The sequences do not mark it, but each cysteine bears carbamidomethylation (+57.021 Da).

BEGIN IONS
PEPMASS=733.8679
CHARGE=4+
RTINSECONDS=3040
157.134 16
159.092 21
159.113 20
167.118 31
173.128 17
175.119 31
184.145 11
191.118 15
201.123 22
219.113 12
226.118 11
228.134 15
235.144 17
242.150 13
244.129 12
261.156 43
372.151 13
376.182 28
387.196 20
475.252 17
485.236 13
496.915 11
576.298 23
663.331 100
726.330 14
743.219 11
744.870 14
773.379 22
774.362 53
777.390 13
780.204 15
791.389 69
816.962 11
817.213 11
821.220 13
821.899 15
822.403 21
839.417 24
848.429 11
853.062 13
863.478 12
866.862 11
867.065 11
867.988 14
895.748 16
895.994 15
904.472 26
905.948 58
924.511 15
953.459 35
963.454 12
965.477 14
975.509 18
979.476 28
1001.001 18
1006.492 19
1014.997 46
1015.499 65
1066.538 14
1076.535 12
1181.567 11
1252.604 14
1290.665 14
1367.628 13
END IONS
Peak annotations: {"261.156": "y(2)+", "376.182": "y(3)+", "475.252": "y(4)+", "576.298": "y(5)+", "663.331": "y(6)+", "791.389": "y(7)+", "904.472": "y(8)+", "975.509": "y(9)+", "1290.665": "y(12)+", "219.113": "b(2)+", "726.330": "b(8)+", "839.417": "b(9)+", "953.459": "b(10)+", "1066.538": "b(11)+", "1181.567": "b(12)+", "1252.604": "b(13)+", "1367.628": "b(14)+", "821.899": "b(16)++", "905.948": "b(18)++", "979.476": "b(19)++", "1014.997": "b(20)++", "244.129": "y(2)-NH3+", "773.379": "y(7)-H2O+", "774.362": "y(7)-NH3+", "387.196": "y(7)-H2O++", "1006.492": "b(20)-NH3++", "191.118": "a(2)+", "173.128": "TV-CO internal", "201.123": "TV internal", "228.134": "NL internal", "242.150": "IQ internal", "822.403": "b(16)++ 13C", "1015.499": "b(20)++ 13C"}
Assignment: AFGAHAGNLNLDADKFPAFAIQSTVDNK
ID confidence: confident
PTMs: none
Elemental formula: C131H198N36O41
Theoretical neutral mass: 2931.4515 Da
Mass error: -3.1 ppm
Explained intensity: 67%
Cleavages seen: 18 of 27
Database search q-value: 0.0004
Precursor neutral mass: 2931.442 Da
Order not fixed by the main ion series: A1-F2, G3-N8, K15-F16, P17-A18, N27-K28

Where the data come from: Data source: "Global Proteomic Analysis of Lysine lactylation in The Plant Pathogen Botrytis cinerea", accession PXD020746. Proteome-wide survey of lysine lactylation in the necrotrophic plant pathogen Botrytis cinerea. Mycelial proteins from a pooled set of cultures were digested, lactylated peptides were enriched with a pan anti-lactyllysine antibody and identified by LC-MS/MS; there is no comparison between conditions. Mycelia grown in YEPD, lysed in urea buffer, TCA/acetone precipitated, trypsin digested, high-pH reverse-phase fractionated, anti-lactyllysine immunoaffinity enriched; nanoLC C18 reversed-phase, Q Exactive Orbitrap data-dependent MS/MS. The sample: organism: Botrytis cinerea; strain: B05.10; material: mycelium; genotype: wild type; medium: YEPD; extract: anti-lactyllysine enriched tryptic peptides. Proteolysis was carried out with trypsin. How were the spectra acquired? On Q Exactive HF, using HCD.